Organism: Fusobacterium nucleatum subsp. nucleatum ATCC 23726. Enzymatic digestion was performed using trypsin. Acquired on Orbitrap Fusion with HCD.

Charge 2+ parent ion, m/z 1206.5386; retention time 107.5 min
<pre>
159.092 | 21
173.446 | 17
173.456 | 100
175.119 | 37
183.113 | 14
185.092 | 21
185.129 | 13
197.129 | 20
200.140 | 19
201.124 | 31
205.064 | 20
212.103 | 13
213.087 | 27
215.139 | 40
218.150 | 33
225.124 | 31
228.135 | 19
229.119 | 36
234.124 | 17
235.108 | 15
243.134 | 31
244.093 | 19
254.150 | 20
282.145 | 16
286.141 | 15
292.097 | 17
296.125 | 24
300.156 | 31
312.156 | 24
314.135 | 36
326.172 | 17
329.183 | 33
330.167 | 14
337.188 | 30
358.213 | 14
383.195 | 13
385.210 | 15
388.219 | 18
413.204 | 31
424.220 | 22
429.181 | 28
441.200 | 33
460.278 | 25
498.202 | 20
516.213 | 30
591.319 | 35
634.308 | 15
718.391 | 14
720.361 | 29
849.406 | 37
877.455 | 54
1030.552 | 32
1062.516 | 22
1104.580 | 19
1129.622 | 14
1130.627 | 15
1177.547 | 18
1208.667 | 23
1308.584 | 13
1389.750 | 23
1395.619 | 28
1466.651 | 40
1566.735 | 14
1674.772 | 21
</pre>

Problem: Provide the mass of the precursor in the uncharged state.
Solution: Result 2411.063 Da; calc: (m/z − 1.00728) × 2.

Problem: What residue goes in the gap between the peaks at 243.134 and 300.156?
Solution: The gap amounts to 57.022; the matching residue is glycine (G) at residue mass 57.021.

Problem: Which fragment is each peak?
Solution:
200.140,y(2)-18
201.124,y(2)-17
215.139,a(2)
218.150,y(2)
225.124,b(2)-18
243.134,b(2)
282.145,b(3)-18
292.097,int. GM(ox)S
296.125,int. PSE-18
300.156,b(3)
314.135,int. PSE
329.183,y(3)-18
330.167,y(3)-17
383.195,b(4)-64
413.204,int. PSEV
429.181,b(4)-18
460.278,y(4)
516.213,b(5)-18
591.319,y(5)
720.361,y(6)
849.406,y(7)
1062.516,y(9)
1177.547,y(10)
1308.584,y(11)
1395.619,y(12)
1466.651,y(13)

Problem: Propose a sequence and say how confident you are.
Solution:
- ELGM(ox)SPSEVASMDNVEEMLEAK (0.99)

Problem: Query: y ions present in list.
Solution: y2, y4, y5, y6, y7, y9, y10, y11, y12 and y13.

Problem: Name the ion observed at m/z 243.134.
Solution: m/z 243.134 = b(2); the first 2 residues (EL), charge 1+.